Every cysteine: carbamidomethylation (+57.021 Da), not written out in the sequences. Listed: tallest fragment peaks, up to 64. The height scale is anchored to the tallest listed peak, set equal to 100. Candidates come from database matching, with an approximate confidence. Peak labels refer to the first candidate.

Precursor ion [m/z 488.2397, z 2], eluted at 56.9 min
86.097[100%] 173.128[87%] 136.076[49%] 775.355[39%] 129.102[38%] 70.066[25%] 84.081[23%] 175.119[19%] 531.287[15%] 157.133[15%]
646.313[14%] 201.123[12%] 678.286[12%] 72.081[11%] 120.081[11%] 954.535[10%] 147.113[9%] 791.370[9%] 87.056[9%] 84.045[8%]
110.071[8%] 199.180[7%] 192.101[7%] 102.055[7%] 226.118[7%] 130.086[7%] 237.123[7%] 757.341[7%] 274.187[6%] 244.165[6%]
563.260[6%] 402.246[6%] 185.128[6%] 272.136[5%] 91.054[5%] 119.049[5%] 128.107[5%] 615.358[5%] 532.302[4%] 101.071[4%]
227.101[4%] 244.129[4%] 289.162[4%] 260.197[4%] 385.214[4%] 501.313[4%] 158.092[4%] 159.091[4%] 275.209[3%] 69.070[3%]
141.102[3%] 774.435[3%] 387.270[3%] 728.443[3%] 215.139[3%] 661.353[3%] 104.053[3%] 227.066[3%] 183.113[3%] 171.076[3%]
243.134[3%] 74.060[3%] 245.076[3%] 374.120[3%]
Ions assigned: 84.045 Imm-E-H2O; 86.097 Imm-L/I; 87.056 Imm-N; 102.055 Imm-E; 158.092 y1-NH3; 173.128 a2; 175.119 y1; 183.113 b2-H2O; 201.123 b2; 215.139 IE-CO internal; 227.066 ED-H2O internal; 243.134 IE internal; 245.076 ED internal; 272.136 y2-NH3; 289.162 y2; 374.120 EDE internal; 385.214 y3-NH3; 402.246 y3; 531.287 y4; 646.313 y5; 757.341 y6-H2O; 775.355 y6
First choice: SIEDEINR
Estimated confidence: 0.99
Modified residues: none | Monoisotopic mass: 974.4669 Da | Bonds covered: 6 of 7 | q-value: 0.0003

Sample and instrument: Origin (species): Mytilus edulis. Sample conditions: material: digestive gland mitochondria; extract: phosphoprotein enrichment; treatment: hypoxia-reoxygenation (10 min anoxia, 15 min reoxygenation). Proteins were digested with trypsin. Spectra were acquired on Q Exactive.